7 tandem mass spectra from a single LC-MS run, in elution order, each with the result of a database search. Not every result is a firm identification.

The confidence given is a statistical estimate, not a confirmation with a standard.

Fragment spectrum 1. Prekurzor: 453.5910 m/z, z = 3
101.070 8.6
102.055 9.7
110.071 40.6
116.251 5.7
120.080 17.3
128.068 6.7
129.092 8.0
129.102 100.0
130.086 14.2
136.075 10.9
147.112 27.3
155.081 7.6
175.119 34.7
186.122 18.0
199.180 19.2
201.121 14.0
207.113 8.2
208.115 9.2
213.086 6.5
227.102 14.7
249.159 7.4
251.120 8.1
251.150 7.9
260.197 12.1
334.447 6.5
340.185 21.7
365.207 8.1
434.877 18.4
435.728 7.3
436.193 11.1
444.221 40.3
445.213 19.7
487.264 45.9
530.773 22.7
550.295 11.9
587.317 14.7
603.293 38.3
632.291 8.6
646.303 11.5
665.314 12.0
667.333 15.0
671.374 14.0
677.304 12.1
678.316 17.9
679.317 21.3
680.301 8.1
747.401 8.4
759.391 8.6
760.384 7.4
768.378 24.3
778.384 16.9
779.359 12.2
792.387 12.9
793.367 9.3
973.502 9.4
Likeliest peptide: GKLSPEEKTELK, medium
Measured neutral mass: 1357.751 Da
Assignments:
* 102.055 = imm(E)
* 129.102 = y1-18
* 130.086 = y1-17
* 147.112 = y1
* 186.122 = b2
* 260.197 = y2
* 365.207 = y6-18^2
* 487.264 = y8^2
* 530.773 = y9^2
* 550.295 = b10^2
* 587.317 = y10^2
* 973.502 = y8

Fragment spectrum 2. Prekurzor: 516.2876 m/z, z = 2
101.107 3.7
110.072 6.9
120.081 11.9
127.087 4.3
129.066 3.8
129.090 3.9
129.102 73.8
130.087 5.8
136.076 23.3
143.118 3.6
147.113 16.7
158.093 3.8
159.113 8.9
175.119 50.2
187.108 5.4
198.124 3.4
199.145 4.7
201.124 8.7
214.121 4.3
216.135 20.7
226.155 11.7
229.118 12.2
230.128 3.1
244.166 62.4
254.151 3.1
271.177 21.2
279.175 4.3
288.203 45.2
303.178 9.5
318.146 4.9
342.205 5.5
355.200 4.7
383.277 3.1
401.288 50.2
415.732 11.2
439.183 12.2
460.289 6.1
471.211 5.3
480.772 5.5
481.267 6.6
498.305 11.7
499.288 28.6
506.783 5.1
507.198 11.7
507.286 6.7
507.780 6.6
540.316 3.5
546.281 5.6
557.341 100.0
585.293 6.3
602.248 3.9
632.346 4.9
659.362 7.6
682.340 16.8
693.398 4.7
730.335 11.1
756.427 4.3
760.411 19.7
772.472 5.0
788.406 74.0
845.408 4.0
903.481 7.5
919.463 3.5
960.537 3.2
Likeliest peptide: AGFNRIEPK, fairly high
From protein: Methylcrotonoyl-CoA carboxylase (Celly_2700, F0RAF4)
Measured neutral mass: 1030.561 Da
Assignments:
* 101.107 = imm(K)
* 120.081 = imm(F)
* 129.066 = b2
* 129.102 = y1-18
* 130.087 = y1-17
* 147.113 = y1
* 226.155 = y2-18
* 244.166 = y2
* 355.200 = y3-18
* 480.772 = y8^2
* 507.286 = precursor-18^2
* 507.780 = precursor-17^2
* 546.281 = b5
* 659.362 = b6
* 756.427 = y6
* 760.411 = a7
* 788.406 = b7
* 960.537 = y8

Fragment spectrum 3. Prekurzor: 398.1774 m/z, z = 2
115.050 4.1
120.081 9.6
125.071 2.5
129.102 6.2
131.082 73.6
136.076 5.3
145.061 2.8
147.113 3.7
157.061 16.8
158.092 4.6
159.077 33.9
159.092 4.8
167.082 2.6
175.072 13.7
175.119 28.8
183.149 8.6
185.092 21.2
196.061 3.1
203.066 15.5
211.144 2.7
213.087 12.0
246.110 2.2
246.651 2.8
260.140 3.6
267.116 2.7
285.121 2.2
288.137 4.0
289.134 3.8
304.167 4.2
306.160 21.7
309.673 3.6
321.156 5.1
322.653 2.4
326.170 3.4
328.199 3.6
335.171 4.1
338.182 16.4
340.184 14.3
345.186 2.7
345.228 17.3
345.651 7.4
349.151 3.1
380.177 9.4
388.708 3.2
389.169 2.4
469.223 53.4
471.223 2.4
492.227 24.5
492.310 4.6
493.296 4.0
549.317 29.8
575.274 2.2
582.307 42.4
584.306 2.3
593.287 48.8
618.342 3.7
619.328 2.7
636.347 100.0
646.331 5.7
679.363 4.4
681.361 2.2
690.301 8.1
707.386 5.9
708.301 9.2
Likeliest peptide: not identified
Measured neutral mass: 794.340 Da

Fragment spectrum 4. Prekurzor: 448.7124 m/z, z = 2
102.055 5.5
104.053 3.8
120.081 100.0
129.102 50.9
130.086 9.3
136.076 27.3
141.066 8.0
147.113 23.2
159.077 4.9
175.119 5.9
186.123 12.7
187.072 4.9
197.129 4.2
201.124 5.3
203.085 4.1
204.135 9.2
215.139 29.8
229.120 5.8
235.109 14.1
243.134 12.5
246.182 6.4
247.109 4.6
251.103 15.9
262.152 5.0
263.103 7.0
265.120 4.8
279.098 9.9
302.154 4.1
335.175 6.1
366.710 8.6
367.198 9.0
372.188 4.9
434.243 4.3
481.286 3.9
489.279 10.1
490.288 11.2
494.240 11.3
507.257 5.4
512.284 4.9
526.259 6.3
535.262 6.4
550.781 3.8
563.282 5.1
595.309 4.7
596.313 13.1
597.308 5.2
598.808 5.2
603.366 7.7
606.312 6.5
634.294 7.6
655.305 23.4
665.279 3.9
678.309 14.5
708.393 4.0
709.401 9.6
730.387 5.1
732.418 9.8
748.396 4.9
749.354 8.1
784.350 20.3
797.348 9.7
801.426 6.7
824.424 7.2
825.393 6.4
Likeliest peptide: unknown
Measured neutral mass: 895.410 Da

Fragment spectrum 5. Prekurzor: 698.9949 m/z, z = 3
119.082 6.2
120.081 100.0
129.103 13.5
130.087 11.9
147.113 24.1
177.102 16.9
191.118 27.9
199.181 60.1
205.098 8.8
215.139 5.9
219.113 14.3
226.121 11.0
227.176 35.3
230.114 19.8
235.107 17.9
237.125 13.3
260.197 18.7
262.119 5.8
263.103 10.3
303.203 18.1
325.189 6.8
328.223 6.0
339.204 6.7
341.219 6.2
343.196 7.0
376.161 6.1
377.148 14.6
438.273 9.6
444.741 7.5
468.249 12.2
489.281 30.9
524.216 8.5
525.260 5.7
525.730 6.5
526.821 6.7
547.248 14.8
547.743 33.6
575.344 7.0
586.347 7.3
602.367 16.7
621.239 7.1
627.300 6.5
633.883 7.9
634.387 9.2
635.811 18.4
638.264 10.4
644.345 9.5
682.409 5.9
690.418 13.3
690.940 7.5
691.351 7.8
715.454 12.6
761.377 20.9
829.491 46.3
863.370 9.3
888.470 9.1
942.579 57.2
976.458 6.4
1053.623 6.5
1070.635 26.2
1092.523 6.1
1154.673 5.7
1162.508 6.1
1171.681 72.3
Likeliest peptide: no peptide assigned
Measured neutral mass: 2093.963 Da
A peptide near this m/z would explain some peaks: ILTQLNLLWGVK [z=2] - y1 147.113, b2 227.176, y3 303.203, b3 328.223, y4 489.281, y5 602.367, y6 715.454, y7 829.491, y8 942.579, y9 1070.635, y10 1171.681

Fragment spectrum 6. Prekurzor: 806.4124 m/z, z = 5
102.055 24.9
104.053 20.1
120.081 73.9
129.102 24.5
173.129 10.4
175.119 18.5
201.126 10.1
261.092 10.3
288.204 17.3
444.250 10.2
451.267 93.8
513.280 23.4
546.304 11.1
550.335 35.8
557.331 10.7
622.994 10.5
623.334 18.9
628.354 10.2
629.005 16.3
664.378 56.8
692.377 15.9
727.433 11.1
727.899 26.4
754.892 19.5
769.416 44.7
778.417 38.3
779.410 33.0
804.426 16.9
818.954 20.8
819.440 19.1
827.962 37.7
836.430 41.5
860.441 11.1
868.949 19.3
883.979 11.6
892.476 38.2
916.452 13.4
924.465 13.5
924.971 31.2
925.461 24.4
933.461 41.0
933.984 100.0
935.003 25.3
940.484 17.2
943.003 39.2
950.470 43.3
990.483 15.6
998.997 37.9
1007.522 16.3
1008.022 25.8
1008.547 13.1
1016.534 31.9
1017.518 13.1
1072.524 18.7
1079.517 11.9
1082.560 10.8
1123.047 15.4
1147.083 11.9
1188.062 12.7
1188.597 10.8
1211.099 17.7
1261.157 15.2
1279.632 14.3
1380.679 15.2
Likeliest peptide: none found
Measured neutral mass: 4027.026 Da

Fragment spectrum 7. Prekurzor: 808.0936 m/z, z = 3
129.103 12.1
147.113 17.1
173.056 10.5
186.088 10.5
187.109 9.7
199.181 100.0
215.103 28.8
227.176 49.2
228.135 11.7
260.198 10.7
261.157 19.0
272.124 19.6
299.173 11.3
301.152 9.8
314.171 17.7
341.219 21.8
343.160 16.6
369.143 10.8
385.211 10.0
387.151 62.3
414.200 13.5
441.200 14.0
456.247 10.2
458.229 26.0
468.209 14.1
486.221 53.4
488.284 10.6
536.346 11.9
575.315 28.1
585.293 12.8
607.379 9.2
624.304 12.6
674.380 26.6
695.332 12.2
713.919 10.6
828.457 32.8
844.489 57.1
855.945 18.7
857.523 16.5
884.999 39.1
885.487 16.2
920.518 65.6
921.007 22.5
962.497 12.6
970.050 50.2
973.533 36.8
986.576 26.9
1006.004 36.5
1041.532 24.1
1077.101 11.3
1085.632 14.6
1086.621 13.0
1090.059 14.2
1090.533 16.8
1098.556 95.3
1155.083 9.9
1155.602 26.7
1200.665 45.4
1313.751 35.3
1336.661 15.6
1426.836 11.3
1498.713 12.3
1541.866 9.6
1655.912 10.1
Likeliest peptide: none found
Measured neutral mass: 2421.259 Da

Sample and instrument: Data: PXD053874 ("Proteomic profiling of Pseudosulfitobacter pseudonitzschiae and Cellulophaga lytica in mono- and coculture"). Species in the dataset: Cellulophaga lytica and Pseudosulfitobacter pseudonitzschiae. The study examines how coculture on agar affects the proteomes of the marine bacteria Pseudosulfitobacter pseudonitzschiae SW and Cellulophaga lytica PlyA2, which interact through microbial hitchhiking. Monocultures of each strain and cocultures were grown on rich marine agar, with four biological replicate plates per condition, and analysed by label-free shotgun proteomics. Sample conditions: material: cells from agar colonies; medium: RMAR agar (1.2% agar). Digestion of the proteins employed trypsin. Precursors were fragmented using HCD; instrument: Orbitrap Exploris 480.